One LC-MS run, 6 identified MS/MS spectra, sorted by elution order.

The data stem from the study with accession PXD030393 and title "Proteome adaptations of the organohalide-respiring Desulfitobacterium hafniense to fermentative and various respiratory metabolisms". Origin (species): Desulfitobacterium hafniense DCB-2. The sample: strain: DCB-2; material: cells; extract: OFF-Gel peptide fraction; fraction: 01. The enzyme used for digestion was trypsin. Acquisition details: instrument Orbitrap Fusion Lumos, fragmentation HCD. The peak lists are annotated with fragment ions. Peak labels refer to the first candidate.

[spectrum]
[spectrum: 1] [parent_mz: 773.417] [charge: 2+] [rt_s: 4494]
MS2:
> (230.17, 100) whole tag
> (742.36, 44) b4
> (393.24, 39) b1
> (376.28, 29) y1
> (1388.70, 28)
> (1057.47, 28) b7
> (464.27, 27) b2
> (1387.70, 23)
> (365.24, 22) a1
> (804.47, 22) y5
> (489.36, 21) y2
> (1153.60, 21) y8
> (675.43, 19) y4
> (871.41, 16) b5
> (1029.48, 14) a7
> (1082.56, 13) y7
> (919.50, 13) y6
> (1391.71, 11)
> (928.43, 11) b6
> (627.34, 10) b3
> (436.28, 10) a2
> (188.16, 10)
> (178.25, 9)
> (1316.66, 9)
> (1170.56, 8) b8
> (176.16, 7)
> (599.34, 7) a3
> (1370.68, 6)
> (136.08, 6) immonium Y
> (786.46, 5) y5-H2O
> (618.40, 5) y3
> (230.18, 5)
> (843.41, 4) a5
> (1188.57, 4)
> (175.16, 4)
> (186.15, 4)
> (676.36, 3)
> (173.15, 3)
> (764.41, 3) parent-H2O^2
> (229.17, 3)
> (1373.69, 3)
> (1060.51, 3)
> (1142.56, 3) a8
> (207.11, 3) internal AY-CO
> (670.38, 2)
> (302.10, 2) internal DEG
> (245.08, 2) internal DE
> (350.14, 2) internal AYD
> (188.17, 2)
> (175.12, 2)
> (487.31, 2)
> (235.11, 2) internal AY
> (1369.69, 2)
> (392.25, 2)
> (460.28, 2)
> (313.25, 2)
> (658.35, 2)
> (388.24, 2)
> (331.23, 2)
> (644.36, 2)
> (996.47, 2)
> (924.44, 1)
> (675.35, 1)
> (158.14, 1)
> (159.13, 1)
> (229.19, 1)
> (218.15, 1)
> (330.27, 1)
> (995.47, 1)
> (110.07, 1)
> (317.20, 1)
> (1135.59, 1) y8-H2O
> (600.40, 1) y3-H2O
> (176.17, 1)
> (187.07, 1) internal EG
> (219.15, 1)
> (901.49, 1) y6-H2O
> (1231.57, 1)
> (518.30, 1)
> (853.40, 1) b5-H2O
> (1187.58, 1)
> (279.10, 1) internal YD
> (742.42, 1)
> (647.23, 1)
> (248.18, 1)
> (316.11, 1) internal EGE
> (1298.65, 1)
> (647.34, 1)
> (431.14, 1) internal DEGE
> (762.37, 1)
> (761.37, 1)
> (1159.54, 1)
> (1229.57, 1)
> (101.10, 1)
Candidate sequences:
  [+229.1629]-YAYDEGELK[+229.1629] 0.99
Modified residues: a TMT 6/10/11-plex tag on the N-terminus and a TMT 6/10/11-plex tag on K9
Bonds covered: 8 of 8
From protein: DNA topoisomerase (ATP-hydrolyzing) (Dhaf_2676, B8FW90)

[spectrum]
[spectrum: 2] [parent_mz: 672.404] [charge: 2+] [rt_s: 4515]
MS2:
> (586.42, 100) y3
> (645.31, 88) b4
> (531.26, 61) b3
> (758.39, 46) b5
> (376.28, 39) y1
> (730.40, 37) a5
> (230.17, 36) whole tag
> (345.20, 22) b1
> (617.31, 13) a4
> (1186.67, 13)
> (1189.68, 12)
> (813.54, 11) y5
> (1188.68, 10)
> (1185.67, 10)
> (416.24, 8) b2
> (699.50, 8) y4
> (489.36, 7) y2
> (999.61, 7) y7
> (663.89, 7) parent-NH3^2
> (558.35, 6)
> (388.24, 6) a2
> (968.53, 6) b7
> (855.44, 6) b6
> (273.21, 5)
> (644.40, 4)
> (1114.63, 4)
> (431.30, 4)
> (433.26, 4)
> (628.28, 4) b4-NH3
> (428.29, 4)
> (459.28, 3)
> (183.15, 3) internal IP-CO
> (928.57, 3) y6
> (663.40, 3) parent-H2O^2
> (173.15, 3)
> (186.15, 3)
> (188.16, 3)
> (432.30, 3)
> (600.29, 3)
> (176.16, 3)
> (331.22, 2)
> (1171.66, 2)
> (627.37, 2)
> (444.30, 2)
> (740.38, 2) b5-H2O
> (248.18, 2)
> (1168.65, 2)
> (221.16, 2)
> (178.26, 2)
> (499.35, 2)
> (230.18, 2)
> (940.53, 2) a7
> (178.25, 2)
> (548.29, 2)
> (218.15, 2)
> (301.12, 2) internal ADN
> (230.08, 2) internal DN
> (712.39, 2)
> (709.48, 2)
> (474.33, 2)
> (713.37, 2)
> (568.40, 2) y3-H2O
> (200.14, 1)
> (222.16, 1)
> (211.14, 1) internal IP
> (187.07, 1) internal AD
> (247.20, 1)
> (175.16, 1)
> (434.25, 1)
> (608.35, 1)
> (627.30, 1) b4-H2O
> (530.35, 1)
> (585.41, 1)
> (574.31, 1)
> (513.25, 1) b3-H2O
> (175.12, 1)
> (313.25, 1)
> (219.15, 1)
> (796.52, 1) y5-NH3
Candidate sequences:
  [+229.1629]-DADNIPIK[+229.1629] 0.99
Modified residues: a TMT 6/10/11-plex tag on the N-terminus and a TMT 6/10/11-plex tag on K8
Bonds covered: 7 of 7
From protein: Swt1-like HEPN domain-containing protein (Dhaf_0639, B8FV58)

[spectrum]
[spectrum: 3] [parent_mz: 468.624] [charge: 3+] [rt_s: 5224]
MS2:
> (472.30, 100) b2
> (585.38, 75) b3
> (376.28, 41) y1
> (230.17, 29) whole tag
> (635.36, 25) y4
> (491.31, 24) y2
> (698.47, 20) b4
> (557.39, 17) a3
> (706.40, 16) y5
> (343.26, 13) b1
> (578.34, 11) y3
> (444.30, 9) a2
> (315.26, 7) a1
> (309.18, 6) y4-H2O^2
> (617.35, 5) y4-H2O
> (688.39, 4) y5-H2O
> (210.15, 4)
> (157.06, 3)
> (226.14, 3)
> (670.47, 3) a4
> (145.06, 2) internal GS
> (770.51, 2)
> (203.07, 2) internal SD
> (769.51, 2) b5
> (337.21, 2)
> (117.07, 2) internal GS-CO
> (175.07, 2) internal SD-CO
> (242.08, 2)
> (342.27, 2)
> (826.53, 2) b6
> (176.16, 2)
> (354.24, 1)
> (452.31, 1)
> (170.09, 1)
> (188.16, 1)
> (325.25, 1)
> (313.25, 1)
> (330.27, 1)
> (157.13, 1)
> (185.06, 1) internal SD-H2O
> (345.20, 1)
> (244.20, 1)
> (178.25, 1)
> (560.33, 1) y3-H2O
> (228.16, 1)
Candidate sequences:
  [+229.1629]-IEIIAGSDK[+229.1629] 0.99
Modified residues: a TMT 6/10/11-plex tag on the N-terminus and a TMT 6/10/11-plex tag on K9
Bonds covered: 8 of 8
From protein: aspartate kinase (Dhaf_3243, B8G1K9)

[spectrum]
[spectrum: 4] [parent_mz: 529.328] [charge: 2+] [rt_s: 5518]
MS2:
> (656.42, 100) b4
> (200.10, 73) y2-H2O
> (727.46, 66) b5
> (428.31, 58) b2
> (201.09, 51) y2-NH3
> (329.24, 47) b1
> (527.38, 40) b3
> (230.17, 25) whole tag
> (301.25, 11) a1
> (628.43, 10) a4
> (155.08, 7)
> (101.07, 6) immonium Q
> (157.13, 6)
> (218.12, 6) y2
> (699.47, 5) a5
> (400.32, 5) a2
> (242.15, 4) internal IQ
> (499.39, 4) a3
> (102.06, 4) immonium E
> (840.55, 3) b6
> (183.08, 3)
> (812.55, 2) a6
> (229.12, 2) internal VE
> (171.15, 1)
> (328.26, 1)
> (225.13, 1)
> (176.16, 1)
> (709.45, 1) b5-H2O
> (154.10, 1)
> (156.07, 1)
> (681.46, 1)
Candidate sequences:
  [+229.1629]-VVVEAIQA 0.99
Modified residues: a TMT 6/10/11-plex tag on the N-terminus
Bonds covered: 6 of 7
From protein: Large ribosomal subunit protein bL21 (rplU, B8FUS3)

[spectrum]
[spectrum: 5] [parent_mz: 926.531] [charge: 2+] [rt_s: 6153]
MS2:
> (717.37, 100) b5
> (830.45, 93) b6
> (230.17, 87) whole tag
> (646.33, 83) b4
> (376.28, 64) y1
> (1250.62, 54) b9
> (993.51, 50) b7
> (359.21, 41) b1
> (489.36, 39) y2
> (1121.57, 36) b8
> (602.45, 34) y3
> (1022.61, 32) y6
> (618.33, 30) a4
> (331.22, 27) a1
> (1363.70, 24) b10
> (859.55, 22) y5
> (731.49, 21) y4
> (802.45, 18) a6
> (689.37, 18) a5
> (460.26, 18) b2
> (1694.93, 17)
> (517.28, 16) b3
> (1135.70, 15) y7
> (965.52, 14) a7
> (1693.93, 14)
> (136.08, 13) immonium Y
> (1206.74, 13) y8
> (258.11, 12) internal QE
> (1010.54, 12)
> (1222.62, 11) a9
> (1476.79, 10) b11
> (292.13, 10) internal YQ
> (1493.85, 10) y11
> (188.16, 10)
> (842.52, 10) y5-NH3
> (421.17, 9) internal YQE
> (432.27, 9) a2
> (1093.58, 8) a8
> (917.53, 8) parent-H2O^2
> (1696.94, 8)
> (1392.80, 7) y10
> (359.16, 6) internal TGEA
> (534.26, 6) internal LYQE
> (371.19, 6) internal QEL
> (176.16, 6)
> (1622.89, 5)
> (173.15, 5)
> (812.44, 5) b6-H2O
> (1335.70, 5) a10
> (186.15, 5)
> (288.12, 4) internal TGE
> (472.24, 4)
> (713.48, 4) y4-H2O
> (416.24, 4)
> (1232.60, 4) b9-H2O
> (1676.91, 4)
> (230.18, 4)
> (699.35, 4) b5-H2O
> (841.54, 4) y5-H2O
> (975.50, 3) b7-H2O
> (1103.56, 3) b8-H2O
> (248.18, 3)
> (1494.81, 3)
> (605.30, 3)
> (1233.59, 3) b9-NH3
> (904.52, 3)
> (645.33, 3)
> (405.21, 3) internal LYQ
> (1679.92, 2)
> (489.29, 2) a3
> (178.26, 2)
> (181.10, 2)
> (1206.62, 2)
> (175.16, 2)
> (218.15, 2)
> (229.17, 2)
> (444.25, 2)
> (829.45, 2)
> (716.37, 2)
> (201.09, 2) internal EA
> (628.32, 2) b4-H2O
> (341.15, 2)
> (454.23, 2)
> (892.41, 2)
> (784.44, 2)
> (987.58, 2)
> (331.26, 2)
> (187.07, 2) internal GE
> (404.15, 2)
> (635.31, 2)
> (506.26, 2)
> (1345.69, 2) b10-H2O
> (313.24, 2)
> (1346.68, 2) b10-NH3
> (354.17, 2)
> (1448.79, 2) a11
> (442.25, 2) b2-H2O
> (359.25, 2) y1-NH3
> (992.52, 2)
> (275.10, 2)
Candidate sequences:
  [+229.1629]-ETGEALYQELLK[+229.1629] 0.99
Modified residues: a TMT 6/10/11-plex tag on the N-terminus and a TMT 6/10/11-plex tag on K12
Bonds covered: 11 of 11
From protein: Proline--tRNA ligase (proS, B8FR28)

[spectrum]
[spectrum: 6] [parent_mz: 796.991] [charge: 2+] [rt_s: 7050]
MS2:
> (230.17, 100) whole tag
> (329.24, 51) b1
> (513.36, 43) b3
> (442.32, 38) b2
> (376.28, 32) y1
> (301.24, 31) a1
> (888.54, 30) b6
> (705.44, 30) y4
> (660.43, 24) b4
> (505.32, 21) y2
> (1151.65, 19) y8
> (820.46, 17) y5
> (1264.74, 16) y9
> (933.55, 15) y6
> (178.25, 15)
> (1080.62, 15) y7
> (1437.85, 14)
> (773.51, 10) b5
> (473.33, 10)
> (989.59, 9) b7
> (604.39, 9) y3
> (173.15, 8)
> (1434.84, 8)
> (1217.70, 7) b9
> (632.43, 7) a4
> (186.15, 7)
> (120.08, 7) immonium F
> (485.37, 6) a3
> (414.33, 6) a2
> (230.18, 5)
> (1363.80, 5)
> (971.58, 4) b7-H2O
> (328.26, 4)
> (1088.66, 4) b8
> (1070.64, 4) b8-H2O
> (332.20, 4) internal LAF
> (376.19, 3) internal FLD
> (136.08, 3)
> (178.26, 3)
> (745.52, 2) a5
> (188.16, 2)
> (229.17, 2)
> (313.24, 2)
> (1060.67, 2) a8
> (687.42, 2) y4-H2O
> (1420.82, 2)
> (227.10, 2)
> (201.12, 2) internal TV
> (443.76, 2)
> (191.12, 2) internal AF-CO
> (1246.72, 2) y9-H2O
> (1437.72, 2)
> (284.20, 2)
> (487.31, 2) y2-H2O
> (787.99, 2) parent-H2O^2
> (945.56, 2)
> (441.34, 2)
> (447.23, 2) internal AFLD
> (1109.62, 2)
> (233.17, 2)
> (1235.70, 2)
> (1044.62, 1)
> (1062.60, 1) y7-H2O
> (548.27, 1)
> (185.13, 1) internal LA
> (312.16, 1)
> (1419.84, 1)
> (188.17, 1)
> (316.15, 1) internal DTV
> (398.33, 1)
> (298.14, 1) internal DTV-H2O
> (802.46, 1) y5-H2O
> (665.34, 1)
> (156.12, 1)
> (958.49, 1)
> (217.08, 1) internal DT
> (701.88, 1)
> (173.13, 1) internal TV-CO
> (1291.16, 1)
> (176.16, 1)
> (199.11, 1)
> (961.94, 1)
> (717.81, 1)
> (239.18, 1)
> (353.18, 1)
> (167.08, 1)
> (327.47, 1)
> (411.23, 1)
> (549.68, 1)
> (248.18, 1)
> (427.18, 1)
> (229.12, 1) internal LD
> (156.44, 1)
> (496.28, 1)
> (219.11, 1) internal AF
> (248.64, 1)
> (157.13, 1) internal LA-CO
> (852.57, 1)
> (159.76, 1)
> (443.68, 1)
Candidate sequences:
  [+229.1629]-VLAFLDTVEK[+229.1629] 0.99
Modified residues: a TMT 6/10/11-plex tag on the N-terminus and a TMT 6/10/11-plex tag on K10
Bonds covered: 9 of 9
From protein: Peptide-binding protein (Dhaf_0254, B8G0Q3)